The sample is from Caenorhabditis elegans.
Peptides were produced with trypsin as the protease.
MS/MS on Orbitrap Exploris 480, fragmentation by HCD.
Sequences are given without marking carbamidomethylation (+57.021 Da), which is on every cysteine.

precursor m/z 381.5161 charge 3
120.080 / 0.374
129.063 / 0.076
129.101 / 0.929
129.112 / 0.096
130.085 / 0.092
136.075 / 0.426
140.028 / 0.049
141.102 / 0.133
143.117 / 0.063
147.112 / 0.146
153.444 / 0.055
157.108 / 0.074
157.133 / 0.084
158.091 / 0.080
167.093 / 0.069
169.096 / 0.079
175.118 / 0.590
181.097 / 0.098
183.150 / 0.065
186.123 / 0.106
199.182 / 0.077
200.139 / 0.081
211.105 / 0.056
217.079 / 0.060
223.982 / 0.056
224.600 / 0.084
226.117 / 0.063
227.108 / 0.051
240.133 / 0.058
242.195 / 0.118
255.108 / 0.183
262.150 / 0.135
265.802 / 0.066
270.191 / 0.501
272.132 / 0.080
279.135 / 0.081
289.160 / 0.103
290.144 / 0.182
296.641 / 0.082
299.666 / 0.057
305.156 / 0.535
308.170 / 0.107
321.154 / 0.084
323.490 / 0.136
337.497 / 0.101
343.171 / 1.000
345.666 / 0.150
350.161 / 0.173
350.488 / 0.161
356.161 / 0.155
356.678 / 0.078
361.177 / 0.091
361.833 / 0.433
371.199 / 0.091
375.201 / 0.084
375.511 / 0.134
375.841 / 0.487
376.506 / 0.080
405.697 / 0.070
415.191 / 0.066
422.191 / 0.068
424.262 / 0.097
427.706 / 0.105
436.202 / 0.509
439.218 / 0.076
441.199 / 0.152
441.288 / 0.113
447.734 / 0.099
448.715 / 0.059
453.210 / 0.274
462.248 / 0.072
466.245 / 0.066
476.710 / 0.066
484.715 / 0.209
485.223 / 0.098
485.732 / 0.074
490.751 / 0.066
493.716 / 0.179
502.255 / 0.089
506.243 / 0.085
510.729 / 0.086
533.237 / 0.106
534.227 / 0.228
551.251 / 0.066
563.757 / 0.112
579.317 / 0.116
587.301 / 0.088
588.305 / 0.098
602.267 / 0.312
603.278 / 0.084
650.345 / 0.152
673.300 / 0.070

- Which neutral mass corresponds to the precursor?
  1141.526 Da, obtained as 3 × (m/z − 1.00728).

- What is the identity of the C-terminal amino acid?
  Residue: arginine (R).

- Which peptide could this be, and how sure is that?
  DRFDRYDR
Conf.: 95%

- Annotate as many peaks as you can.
  120.080 [immonium F], 129.112 [immonium R], 136.075 [immonium Y], 157.108 [y_1-H2O], 158.091 [y_1-NH3], 175.118 [y_1], 227.108 [y_3++], 255.108 [b_2-NH3], 272.132 [b_2], 290.144 [y_2], 296.641 [y_4-NH3++], 305.156 [y_4++], 343.171 [y_7+++], 345.666 [b_5++], 375.511 [parent-H2O+++], 375.841 [parent-NH3+++], 436.202 [y_6++], 453.210 [y_3], 484.715 [b_7++], 534.227 [b_4], 673.300 [b_5-NH3]